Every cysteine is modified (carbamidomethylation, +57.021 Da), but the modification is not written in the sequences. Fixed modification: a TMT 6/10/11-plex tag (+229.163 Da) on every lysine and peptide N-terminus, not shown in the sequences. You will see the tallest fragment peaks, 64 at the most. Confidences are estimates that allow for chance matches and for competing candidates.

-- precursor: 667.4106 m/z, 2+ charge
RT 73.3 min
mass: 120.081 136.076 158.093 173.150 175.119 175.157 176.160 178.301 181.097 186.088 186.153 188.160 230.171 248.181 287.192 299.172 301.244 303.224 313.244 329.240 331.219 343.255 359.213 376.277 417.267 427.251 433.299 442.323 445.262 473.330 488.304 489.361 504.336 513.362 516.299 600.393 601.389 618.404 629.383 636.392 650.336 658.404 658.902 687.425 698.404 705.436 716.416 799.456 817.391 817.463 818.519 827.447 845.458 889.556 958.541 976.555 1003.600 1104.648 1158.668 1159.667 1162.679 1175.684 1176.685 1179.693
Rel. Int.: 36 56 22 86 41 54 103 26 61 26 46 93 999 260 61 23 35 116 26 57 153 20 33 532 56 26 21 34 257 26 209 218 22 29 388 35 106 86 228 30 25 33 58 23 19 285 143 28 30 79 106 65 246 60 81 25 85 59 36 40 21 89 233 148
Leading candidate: TNAISEIK
Probability correct: 0.99
Mods: only the fixed ones; Error: +3.6 ppm; Matched intensity: 71%; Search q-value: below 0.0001; Organism: Mus musculus; Precursor neutral mass: 1332.807 Da; Stretches of unproven order: none
Ions assigned: 376.28 (y1), 489.36 (y2), 618.40 (y3), 705.44 (y4), 818.52 (y5), 889.56 (y6), 1003.60 (y7), 331.22 (b1), 445.26 (b2), 516.30 (b3), 629.38 (b4), 716.42 (b5), 845.46 (b6), 958.54 (b7), 600.39 (y3-18), 687.43 (y4-18), 427.25 (b2-18), 698.40 (b5-18), 827.45 (b6-18), 303.22 (a1), 417.27 (a2), 488.30 (a3), 601.39 (a4), 817.46 (a6), 658.40 (prec-18^2+), 658.90 (prec-17^2+), 158.09 (internal NA-28), 186.09 (internal NA), 299.17 (internal NAI), 230.17 (tag ion)

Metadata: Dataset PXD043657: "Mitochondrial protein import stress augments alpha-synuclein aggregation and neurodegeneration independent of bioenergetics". The sample analysed here came from Mus musculus. Experimental condition: material: spinal cord, Triton X-100 insoluble fraction; extract: 0.5% Triton X-100 insoluble fraction. Digestion protease: trypsin. The mass spectrometer used for acquisition was Orbitrap Fusion Lumos.